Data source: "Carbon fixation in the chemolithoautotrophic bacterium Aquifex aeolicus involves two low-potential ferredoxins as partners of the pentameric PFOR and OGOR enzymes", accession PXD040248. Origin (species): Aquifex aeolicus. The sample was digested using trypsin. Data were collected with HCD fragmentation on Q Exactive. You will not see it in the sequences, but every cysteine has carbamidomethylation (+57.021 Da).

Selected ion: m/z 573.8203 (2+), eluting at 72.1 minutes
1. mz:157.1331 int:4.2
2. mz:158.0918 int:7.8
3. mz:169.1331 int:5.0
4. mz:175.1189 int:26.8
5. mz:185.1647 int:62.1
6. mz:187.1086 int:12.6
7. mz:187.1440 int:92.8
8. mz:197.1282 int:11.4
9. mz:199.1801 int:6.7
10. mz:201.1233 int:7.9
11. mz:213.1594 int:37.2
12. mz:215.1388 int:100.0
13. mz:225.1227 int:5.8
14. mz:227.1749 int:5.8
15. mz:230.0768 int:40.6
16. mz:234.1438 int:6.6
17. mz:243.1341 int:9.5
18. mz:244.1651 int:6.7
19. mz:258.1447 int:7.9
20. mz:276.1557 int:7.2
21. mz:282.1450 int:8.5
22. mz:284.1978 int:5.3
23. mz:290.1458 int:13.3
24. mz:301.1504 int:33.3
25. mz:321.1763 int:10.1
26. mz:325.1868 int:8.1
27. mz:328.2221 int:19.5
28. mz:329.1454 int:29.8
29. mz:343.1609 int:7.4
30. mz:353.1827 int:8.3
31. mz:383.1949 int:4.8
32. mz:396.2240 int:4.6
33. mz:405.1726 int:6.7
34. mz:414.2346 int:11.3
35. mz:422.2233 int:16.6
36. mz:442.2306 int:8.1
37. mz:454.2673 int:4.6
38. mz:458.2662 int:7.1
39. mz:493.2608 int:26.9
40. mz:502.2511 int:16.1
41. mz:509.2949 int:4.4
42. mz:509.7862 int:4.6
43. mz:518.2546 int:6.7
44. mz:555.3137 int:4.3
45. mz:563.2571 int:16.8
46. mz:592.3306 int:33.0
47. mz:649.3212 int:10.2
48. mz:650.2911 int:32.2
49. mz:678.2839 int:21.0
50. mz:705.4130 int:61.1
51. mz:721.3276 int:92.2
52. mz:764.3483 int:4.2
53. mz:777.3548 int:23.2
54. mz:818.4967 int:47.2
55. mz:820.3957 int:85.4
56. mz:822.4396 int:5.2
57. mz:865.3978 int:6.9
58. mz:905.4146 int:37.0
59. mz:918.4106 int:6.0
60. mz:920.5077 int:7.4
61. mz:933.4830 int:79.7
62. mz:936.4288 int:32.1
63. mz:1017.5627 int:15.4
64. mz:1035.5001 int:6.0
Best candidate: GGDVILVATSSK (confidence 0.99)
Modifications: none | Monoisotopic mass: 1145.6292 Da | Bond coverage: 8 of 11 | Protein: GTPase Obg (obg, O67849) | Residues: 43-54 | Taxon: Aquifex aeolicus
Ion assignments: 234.14 is y2+, 321.18 is y3+, 422.22 is y4+, 493.26 is y5+, 592.33 is y6+, 705.41 is y7+, 818.50 is y8+, 230.08 is b3+, 329.15 is b4+, 442.23 is b5+, 555.31 is b6+, 301.15 is a4+, 414.23 is a5+, 284.20 is int LVA
Likely also present: EIGAVCIDDR [z=2] - 175.12 is y1+, 243.13 is b2+, 290.15 is y2+, 405.17 is y3+, 518.25 is y4+, 678.28 is y5+, 777.35 is y6+, 905.41 is y8+